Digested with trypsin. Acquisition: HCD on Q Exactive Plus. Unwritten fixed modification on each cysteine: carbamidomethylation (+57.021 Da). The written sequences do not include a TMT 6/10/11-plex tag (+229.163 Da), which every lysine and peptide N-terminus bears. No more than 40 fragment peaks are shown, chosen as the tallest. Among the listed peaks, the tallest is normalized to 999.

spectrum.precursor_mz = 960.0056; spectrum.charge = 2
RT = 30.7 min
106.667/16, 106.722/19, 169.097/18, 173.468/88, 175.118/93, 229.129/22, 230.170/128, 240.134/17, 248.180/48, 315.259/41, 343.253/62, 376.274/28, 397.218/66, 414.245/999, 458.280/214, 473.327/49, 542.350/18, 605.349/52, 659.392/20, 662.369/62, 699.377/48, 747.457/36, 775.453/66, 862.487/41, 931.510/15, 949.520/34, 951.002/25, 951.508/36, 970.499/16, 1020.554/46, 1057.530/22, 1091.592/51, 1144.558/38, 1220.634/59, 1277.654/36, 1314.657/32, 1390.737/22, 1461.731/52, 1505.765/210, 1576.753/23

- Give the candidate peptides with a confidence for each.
  LDFGLSSAAEGLDPAAR
Certainty: confident, 99%
Other possibilities: -

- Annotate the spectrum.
  - 169.097: internal PA
- 175.118: y1
- 229.129: y2-NH3
- 230.170: intact tag
- 240.134: internal PAA
- 315.259: a1
- 343.253: b1
- 397.218: y4-NH3
- 414.245: y4
- 458.280: b2
- 605.349: b3
- 662.369: b4
- 699.377: y7
- 747.457: a5
- 775.453: b5
- 862.487: b6
- 931.510: b7-H2O
- 949.520: b7
- 951.002: precursor-H2O²⁺
- 951.508: precursor-H2O²⁺ isotope
- 970.499: y10
- 1020.554: b8
- 1057.530: y11
- 1091.592: b9
- 1144.558: y12
- 1220.634: b10
- 1277.654: b11
- 1314.657: y14
- 1390.737: b12
- 1461.731: y15
- 1505.765: b13
- 1576.753: y16

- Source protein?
  Glucose-6-phosphate 1-epimerase (CTHT_0058850, G0SCY8, Chaetomium thermophilum), residues 132 to 148.

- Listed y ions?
  y1, y4, y7, y10, y11, y12, y14, y15 and y16.